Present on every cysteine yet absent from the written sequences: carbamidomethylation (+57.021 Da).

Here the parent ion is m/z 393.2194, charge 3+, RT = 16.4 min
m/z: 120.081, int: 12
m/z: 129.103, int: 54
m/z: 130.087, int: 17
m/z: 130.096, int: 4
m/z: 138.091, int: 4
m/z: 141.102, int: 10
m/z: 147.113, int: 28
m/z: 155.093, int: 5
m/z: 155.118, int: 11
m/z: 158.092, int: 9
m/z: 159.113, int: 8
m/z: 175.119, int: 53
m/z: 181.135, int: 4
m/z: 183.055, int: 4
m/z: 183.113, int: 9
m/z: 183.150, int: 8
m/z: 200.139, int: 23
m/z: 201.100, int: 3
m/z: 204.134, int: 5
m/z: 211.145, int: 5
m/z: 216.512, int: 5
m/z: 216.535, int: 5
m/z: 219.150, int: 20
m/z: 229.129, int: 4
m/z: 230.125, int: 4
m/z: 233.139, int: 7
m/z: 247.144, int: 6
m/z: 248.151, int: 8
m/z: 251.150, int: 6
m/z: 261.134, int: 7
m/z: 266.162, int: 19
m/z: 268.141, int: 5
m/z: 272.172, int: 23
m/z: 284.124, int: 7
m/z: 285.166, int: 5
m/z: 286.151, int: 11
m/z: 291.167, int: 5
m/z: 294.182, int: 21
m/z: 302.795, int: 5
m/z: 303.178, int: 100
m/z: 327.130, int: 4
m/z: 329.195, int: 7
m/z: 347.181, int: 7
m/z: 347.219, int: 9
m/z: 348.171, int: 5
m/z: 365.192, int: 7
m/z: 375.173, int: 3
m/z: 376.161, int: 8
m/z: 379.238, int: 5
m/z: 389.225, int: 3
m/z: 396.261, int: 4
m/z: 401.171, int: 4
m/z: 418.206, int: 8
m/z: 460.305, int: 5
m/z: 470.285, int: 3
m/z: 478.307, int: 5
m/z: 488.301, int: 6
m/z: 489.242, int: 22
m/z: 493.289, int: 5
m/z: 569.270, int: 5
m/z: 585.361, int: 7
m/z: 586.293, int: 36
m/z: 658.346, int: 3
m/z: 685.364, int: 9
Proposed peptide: NLHKVPADQR
Match probability: 99%
Modifications: none | Calculated mass: 1176.6364 Da | Matched intensity: 47% | Bond coverage: 7 of 9 | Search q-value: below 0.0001 | From protein: Superoxide dismutase (sodA, B4F0C0) | Position in protein: 60-69 | Taxon: Proteus mirabilis | Observed mass: 1176.636 Da | Residues the ladder does not order: N1-H3
Annotation:
m/z: 120.081, int: 12, ann: unknown
m/z: 129.103, int: 54, ann: unknown
m/z: 130.087, int: 17, ann: unknown
m/z: 130.096, int: 4, ann: unknown
m/z: 138.091, int: 4, ann: unknown
m/z: 141.102, int: 10, ann: unknown
m/z: 147.113, int: 28, ann: unknown
m/z: 155.093, int: 5, ann: unknown
m/z: 155.118, int: 11, ann: unknown
m/z: 158.092, int: 9, ann: y1-NH3
m/z: 159.113, int: 8, ann: unknown
m/z: 175.119, int: 53, ann: y1
m/z: 181.135, int: 4, ann: unknown
m/z: 183.055, int: 4, ann: unknown
m/z: 183.113, int: 9, ann: unknown
m/z: 183.150, int: 8, ann: unknown
m/z: 200.139, int: 23, ann: a2
m/z: 201.100, int: 3, ann: unknown
m/z: 204.134, int: 5, ann: unknown
m/z: 211.145, int: 5, ann: unknown
m/z: 216.512, int: 5, ann: unknown
m/z: 216.535, int: 5, ann: unknown
m/z: 219.150, int: 20, ann: unknown
m/z: 229.129, int: 4, ann: unknown
m/z: 230.125, int: 4, ann: unknown
m/z: 233.139, int: 7, ann: unknown
m/z: 247.144, int: 6, ann: unknown
m/z: 248.151, int: 8, ann: unknown
m/z: 251.150, int: 6, ann: internal LH
m/z: 261.134, int: 7, ann: unknown
m/z: 266.162, int: 19, ann: internal HK
m/z: 268.141, int: 5, ann: unknown
m/z: 272.172, int: 23, ann: unknown
m/z: 284.124, int: 7, ann: internal PAD
m/z: 285.166, int: 5, ann: y2-H2O
m/z: 286.151, int: 11, ann: y2-NH3
m/z: 291.167, int: 5, ann: unknown
m/z: 294.182, int: 21, ann: unknown
m/z: 302.795, int: 5, ann: unknown
m/z: 303.178, int: 100, ann: y2
m/z: 327.130, int: 4, ann: unknown
m/z: 329.195, int: 7, ann: unknown
m/z: 347.181, int: 7, ann: b3-H2O
m/z: 347.219, int: 9, ann: unknown
m/z: 348.171, int: 5, ann: b3-NH3
m/z: 365.192, int: 7, ann: b3
m/z: 375.173, int: 3, ann: unknown
m/z: 376.161, int: 8, ann: unknown
m/z: 379.238, int: 5, ann: unknown
m/z: 389.225, int: 3, ann: unknown
m/z: 396.261, int: 4, ann: internal KVPA
m/z: 401.171, int: 4, ann: unknown
m/z: 418.206, int: 8, ann: y3
m/z: 460.305, int: 5, ann: unknown
m/z: 470.285, int: 3, ann: unknown
m/z: 478.307, int: 5, ann: unknown
m/z: 488.301, int: 6, ann: unknown
m/z: 489.242, int: 22, ann: y4
m/z: 493.289, int: 5, ann: b4
m/z: 569.270, int: 5, ann: y5-NH3
m/z: 585.361, int: 7, ann: unknown
m/z: 586.293, int: 36, ann: y5
m/z: 658.346, int: 3, ann: unknown
m/z: 685.364, int: 9, ann: y6

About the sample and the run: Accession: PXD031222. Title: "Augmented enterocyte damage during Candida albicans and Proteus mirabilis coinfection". Species in the dataset: Candida albicans and Proteus mirabilis HI4320. Recorded for this sample: strain: HI4320; medium: KBM cell culture medium; treatment: none (unconditioned medium); time: 5 h. The proteins had been digested by trypsin. Note that the instrument was Q Exactive HF.